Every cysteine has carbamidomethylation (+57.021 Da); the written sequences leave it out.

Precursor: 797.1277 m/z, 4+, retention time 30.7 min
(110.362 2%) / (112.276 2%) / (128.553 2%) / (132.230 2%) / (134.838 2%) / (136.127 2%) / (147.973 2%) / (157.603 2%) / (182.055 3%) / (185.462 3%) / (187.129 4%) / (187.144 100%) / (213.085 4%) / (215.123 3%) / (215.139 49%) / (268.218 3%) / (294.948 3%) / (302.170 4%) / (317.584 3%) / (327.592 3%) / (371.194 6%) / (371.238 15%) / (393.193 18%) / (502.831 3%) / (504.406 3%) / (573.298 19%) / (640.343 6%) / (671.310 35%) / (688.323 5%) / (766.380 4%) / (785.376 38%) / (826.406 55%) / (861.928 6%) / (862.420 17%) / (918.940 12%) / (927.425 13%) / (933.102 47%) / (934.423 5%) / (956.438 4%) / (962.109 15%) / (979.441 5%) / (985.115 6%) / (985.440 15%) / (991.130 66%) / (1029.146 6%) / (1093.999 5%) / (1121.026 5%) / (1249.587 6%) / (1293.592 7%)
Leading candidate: TLSSPDSEKESSTNAPTREPGQTPDSDVPR - 90%
Modified residues: none; Elemental formula: C129H209N39O55; Calculated mass: 3184.4756 Da; Precursor error: +1.9 ppm; Explained intensity: 83%; Protein match: Centrosomal protein kizuna (KIZ, Q2M2Z5); Measured neutral mass: 3184.482 Da; Order not fixed by the main ion series: T1-L2, P5-D6, E8-K9, E10-T13, P16-T23, S26-D27, V28-R30
Peak assignments: 187.144 a2+ | 213.085 internal PD | 215.139 b2+ | 302.170 b3+ | 371.194 b4-H2O+ | 371.238 y3+ | 393.193 y7++ | 573.298 y5+ | 671.310 y6-NH3+ | 688.323 b7+ | 785.376 y7+ | 826.406 y15++ | 861.928 y16++ | 862.420 y24+++ | 918.940 y17++ | 927.425 b9-H2O+ | 933.102 y26+++ | 962.109 y27+++ | 991.130 y28+++ | 1121.026 y21++ | 1249.587 b24++

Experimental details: The specimen is from Homo sapiens. Method used for fragmentation: HCD.